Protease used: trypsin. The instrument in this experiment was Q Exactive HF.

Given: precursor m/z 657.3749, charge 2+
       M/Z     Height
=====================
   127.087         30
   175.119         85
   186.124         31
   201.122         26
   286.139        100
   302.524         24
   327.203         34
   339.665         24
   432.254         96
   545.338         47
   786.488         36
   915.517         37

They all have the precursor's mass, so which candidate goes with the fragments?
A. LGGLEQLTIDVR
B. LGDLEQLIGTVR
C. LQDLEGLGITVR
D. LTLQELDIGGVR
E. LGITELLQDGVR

Option: B; peptide: LGDLEQLIGTVR. How many b and y ions does each candidate match? 1 for A, 6 for B, 2 for C, 1 for D and 1 for E.

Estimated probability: 99%
Peaks accounted for:
mz,ion
175.119,y1
201.122,int(TV)
286.139,b3
432.254,y4
545.338,y5
786.488,y7
915.517,y8